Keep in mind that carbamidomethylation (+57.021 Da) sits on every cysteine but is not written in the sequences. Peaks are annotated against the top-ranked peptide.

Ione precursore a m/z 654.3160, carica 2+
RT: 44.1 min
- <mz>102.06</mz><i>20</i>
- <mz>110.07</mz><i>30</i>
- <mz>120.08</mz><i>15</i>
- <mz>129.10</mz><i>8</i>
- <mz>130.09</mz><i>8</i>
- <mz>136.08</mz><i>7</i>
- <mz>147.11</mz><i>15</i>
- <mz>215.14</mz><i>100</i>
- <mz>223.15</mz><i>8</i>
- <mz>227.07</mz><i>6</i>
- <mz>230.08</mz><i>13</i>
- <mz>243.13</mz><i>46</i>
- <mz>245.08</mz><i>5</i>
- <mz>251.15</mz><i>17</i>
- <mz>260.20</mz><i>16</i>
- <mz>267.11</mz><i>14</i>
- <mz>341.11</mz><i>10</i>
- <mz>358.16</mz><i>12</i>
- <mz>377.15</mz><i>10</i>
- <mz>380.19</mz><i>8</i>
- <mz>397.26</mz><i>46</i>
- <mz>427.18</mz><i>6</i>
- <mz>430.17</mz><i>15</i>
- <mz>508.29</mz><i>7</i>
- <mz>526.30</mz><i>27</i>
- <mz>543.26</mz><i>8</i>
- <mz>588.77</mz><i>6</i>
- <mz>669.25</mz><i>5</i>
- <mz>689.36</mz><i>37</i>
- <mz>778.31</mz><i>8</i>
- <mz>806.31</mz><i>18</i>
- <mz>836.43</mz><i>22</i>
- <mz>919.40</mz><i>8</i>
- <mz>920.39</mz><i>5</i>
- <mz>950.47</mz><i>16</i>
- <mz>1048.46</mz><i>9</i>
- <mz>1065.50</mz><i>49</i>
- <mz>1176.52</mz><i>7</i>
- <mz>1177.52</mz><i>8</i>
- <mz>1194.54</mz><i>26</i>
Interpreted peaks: 147.11 -> y1, 260.20 -> y2, 397.26 -> y3, 526.30 -> y4, 689.36 -> y5, 836.43 -> y6, 950.47 -> y7, 1065.50 -> y8, 1194.54 -> y9, 243.13 -> b2, 358.16 -> b3, 129.10 -> y1-H2O, 130.09 -> y1-NH3, 508.29 -> y4-H2O, 1048.46 -> y8-NH3, 1177.52 -> y9-NH3, 588.77 -> y9-H2O²⁺, 215.14 -> a2, 223.15 -> int. HL-CO, 227.07 -> int. ED-H2O, 230.08 -> int. DN, 245.08 -> int. ED, 251.15 -> int. HL, 267.11 -> int. EH, 377.15 -> int. DNF, 380.19 -> int. EHL, 430.17 -> int. YEH, 543.26 -> int. YEHL, 102.06 -> imm E, 110.07 -> imm H, 120.08 -> imm F, 136.08 -> imm Y
Leading candidate: LEDNFYEHLK
Match confidence: almost certain, 99%
Modifications: none
Elemental formula: C60H86N14O19
Error: -1.5 ppm
Explained intensity: 90%
Bond coverage: 9 of 9
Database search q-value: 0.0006
Protein match: Merozoite surface protein MSA180 (PF3D7_1014100, Q8IJQ4)
Protein's organism: Plasmodium falciparum
Peptide ends: one end was not made by the enzyme
Order taken from the database: none

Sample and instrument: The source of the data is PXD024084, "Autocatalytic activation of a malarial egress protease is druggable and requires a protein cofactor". The sample material stems from Plasmodium falciparum 3D7. The study examines how the malaria parasite egress protease SERA6 is activated at egress. Internally HA-tagged SERA6 (SERA6-mTAP) was immunoprecipitated from schizonts sampled over the course of egress. Coomassie-stained gel bands were analysed by peptide mapping to define the processed SERA6 species and co-purifying proteins. Schizont lysates were immunoprecipitated with anti-HA magnetic beads, separated by SDS-PAGE, and Coomassie bands were excised and digested in-gel with trypsin. Nano-LC on a C18 EasySpray column, DDA on an Orbitrap Fusion Lumos. The sample: material: schizonts (in human erythrocytes); extract: anti-HA immunoprecipitate, SDS-PAGE gel band; fraction: gel band J. Digestion: trypsin. Mass spectrometer: Orbitrap Fusion Lumos. Fragmentation method: HCD.